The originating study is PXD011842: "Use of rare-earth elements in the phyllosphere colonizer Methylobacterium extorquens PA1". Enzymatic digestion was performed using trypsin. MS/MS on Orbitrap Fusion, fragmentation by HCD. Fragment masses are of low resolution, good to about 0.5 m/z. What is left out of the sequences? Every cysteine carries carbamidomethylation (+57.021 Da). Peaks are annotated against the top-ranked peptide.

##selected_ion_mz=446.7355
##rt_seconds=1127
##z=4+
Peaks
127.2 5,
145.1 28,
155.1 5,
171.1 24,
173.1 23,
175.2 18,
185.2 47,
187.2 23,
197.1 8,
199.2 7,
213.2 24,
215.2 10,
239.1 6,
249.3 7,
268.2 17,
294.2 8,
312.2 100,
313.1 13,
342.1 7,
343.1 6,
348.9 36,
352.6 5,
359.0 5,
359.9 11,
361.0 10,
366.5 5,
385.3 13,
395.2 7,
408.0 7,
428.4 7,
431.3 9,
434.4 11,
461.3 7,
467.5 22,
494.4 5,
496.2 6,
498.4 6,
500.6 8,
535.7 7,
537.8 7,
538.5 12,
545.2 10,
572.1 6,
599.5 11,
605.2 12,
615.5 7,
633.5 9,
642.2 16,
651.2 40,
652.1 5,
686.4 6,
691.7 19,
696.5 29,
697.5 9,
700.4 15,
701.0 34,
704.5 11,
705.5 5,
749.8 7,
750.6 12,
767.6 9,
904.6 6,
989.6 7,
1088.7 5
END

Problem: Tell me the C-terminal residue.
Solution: Arginine, R.

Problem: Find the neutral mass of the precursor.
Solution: Take the m/z, subtract 1.00728, multiply what remains by 4, and you get 1782.913 Da.

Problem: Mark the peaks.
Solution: 145.1 is a2, 155.1 is b2-H2O, 173.1 is b2, 175.2 is y1, 268.2 is b3-H2O, 294.2 is y2-H2O, 312.2 is y2, 348.9 is y6(2+), 385.3 is b4, 434.4 is y12(3+), 467.5 is y13(3+), 498.4 is y4, 500.6 is y14(3+) or b10-H2O(2+), 545.2 is b11(2+), 599.5 is y5, 651.2 is y12(2+), 696.5 is y6, 697.5 is y6 isotope, 700.4 is y13(2+), 749.8 is y14(2+), 767.6 is y7, 904.6 is y8, 1088.7 is b11

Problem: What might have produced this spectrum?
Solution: ATLVVGTHTHAPTADHR
Reliability: firm
Could also be: none

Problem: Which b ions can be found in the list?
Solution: b2, b4 and b11.